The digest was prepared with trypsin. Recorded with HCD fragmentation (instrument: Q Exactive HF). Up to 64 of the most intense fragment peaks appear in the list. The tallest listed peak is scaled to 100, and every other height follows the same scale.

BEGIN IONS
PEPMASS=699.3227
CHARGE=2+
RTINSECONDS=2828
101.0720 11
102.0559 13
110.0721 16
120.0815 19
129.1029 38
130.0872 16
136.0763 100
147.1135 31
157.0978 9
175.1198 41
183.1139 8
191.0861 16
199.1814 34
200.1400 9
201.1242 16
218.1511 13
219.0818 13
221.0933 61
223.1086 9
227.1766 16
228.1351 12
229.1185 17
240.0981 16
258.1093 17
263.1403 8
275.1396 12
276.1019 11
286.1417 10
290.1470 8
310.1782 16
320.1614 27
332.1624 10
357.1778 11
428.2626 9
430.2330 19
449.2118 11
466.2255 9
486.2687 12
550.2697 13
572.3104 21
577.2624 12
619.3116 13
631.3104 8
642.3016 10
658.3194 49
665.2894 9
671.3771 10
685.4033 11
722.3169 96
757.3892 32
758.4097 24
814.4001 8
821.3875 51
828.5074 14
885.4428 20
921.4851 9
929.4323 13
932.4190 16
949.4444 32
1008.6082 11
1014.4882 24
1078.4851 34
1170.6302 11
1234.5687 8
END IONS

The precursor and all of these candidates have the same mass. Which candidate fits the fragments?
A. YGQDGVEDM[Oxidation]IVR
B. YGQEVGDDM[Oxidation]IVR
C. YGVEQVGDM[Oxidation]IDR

Option C: YGVEQVGDM[Oxidation]IDR. Matched b and y fragment ions: 3 for A, 5 for B and 13 for C.

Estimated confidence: 0.99
Fragment matches:
| m/z | ion |
|---|---|
| 175.1198 | y1 |
| 290.1470 | y2 |
| 550.2697 | y4 |
| 665.2894 | y5 |
| 722.3169 | y6 |
| 821.3875 | y7 |
| 949.4444 | y8 |
| 1078.4851 | y9 |
| 1234.5687 | y11 |
| 221.0933 | b2 |
| 320.1614 | b3 |
| 449.2118 | b4 |
| 577.2624 | b5 |
| 486.2687 | y4-CH4SO |
| 757.3892 | y7-CH4SO |
| 885.4428 | y8-CH4SO |
| 932.4190 | y8-NH3 |
| 466.2255 | y8-H2O++ |
| 1014.4882 | y9-CH4SO |
| 658.3194 | b6-H2O |
| 129.1029 | int(GV-CO) |
| 157.0978 | int(GV) |
| 200.1400 | int(QV-CO) |
| 201.1242 | int(VE-CO) |
| 228.1351 | int(QV) |
| 229.1185 | int(VE) |
| 240.0981 | int(EQ-H2O) |
| 258.1093 | int(EQ) |
| 286.1417 | int(GVE) |
| 357.1778 | int(VEQ) |
| 101.0720 | Q immonium |
| 102.0559 | E immonium |
| 136.0763 | Y immonium |